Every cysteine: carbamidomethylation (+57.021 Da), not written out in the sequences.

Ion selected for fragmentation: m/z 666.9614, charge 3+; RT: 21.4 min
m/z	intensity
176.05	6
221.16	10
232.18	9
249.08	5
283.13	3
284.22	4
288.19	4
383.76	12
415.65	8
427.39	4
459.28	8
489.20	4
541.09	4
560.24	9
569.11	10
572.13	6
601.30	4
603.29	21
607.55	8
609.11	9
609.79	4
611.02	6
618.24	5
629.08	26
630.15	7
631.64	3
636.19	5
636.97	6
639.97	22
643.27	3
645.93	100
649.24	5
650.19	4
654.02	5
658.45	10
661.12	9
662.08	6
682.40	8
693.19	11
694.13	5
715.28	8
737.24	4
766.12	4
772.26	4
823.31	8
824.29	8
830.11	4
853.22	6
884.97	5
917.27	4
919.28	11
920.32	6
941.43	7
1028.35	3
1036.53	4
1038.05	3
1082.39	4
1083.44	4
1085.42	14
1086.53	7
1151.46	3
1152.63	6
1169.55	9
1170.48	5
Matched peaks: 693.19 y(7), 919.28 b(8), 609.11 b(17)³⁺, 661.12 precursor-H2O³⁺, 1169.55 b(10), 232.18 y(2), 715.28 b(6), 415.65 y(8)²⁺, 682.40 b(12)²⁺, 920.32 b(8) M+1, 1170.48 b(10) M+1, 618.24 y(6)-H2O, 636.19 y(6), 694.13 y(7) M+1, 489.20 y(5), 772.26 b(7), 917.27 y(9), 1082.39 b(9), 1151.46 b(10)-H2O
Ranked matches: {"DRQSLDGFYSHGM[+15.9949]GAEGR": 0.99}
Mods: oxidation on M13
Monoisotopic mass: 1997.8650 Da
Precursor error: -1.3 ppm
Cleavages seen: 10 of 17
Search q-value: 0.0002
Species: Homo sapiens
Precursor neutral mass: 1997.862 Da

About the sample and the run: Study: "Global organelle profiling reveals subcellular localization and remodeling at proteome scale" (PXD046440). Species in the dataset: Homo sapiens and Human coronavirus OC43. Conditions of this sample: strain: HEK293; material: cells. The peptides come from proteins digested with trypsin. Measured on Orbitrap Fusion Lumos (HCD). The fragment scans are low resolution (about ±0.5 m/z).